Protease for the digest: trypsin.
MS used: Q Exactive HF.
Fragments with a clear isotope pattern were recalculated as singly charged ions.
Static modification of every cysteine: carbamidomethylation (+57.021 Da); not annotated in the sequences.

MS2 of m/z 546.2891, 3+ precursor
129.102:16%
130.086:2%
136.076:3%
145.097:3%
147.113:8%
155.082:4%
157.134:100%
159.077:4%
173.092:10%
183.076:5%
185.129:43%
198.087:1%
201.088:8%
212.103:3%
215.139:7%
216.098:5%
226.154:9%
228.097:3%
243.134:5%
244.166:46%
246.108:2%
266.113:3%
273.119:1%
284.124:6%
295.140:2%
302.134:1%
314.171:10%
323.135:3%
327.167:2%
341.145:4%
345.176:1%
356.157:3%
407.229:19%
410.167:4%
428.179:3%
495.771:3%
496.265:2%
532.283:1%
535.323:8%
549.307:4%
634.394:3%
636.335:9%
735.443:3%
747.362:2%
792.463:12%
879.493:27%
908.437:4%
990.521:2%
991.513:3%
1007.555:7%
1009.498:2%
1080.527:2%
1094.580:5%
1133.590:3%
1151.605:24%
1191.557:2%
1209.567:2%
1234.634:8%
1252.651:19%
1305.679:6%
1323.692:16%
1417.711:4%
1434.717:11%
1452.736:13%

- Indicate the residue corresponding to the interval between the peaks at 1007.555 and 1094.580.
  Gap of 87.025 observed, consistent with residue mass 87.032 for serine (S).

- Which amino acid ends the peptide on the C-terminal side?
  Lysine, symbol K.

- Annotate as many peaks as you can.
  147.11: y1
244.17: y2
407.23: y3
535.32: y4
634.39: y5
735.44: y6
792.46: y7
879.49: y8
1007.56: y9
1094.58: y10
1151.61: y11
1252.65: y12
1323.69: y13
1452.74: y14
185.13: b2
314.17: b3
129.10: y1-H2O
130.09: y1-NH3
226.15: y2-H2O
990.52: y9-NH3
495.77: y9-NH3 2+
1133.59: y11-H2O
1234.63: y12-H2O
1305.68: y13-H2O
1434.72: y14-H2O
157.13: a2
145.10: int AT-CO
155.08: int AT-H2O
159.08: int TG
173.09: int AT
183.08: int EA-H2O
198.09: int SQ-H2O
201.09: int EA
215.14: int LE-CO
216.10: int SQ
228.10: int TGS-H2O
243.13: int LE
246.11: int TGS
273.12: int GSQ
284.12: int EAT-H2O
302.13: int EAT
345.18: int SGTV
136.08: Y immonium

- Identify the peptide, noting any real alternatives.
  ALEATGSQSGTVKYPK (prob. 99%)

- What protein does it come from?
  Peptidyl-prolyl cis-trans isomerase (BJF96_g9547, A0A2J8BQY5), residues 157 to 172.

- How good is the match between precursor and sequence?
  The theoretical m/z is 546.2895, which gives an error of -0.8 ppm.

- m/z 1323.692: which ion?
  m/z 1323.692 = y13; the last 13 residues (ATGSQSGTVKYPK), charge 1+.

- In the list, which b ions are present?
  b2 and b3.